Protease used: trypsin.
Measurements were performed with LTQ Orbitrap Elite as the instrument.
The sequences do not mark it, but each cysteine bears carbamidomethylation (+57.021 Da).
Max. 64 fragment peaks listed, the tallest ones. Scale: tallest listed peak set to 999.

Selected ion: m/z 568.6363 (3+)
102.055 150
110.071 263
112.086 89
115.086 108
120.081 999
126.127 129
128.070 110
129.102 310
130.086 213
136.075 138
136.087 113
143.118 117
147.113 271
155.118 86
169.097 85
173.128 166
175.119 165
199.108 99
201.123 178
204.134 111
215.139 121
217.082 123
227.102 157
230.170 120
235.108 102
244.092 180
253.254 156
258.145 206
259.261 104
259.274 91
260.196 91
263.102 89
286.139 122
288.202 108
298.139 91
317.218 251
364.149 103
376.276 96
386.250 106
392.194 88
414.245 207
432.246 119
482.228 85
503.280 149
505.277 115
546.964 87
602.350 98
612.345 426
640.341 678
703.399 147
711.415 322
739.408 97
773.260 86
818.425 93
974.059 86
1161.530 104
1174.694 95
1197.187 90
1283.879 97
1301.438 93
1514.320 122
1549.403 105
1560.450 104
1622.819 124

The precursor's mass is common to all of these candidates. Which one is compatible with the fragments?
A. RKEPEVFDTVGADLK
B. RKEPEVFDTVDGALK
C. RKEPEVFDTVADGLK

Candidate C, RKEPEVFDTVADGLK.

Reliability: 0.99
Explained peaks: 102.055: immonium E, 112.086: immonium R-NH3, 120.081: immonium F, 129.102: y1-H2O+, 130.086: y1-NH3+, 147.113: y1+, 244.092: int. ADG, 260.196: y2+, 286.139: int. VAD, 317.218: y3+, 364.149: int. FDT, 386.250: a3+, 414.245: b3+, 432.246: y4+, 503.280: y5+, 602.350: y6+, 612.345: a5+, 640.341: b5+, 703.399: y7+, 711.415: a6+, 739.408: b6+, 818.425: y8+